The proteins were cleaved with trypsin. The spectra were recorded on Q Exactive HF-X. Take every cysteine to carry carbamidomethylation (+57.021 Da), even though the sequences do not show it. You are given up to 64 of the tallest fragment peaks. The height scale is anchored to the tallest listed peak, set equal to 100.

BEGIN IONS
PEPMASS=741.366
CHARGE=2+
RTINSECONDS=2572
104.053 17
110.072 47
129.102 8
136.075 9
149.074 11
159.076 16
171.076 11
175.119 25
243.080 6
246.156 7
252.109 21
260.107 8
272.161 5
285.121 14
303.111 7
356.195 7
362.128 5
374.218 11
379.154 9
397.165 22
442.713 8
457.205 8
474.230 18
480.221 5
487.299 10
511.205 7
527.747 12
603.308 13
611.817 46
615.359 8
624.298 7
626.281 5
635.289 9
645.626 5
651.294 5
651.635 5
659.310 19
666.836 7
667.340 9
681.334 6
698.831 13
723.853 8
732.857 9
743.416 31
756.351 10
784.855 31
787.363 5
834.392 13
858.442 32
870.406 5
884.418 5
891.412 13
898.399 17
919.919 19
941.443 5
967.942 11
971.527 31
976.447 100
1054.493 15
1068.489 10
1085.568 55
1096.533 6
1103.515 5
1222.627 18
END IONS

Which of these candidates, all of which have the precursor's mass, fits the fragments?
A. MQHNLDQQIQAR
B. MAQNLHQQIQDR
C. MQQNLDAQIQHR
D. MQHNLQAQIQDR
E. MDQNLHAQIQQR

Best fit: A
Number of matched b and y ions: 15 for A, 1 for B, 4 for C, 10 for D and 2 for E.

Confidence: 0.99
Fragment annotation: Imm-M 104.053, Imm-H 110.072, y1 175.119, b2-17 243.080, y2 246.156, int. HN 252.109, b2 260.107, y3 374.218, b3-18 379.154, b3 397.165, int. HNLD 480.221, y4 487.299, b4 511.205, y10-17^2 603.308, y10^2 611.817, y5 615.359, b5 624.298, y11-18^2 666.836, y11-17^2 667.340, precursor-17^2 732.857, y6 743.416, y7 858.442, y8 971.527, y9 1085.568, y10 1222.627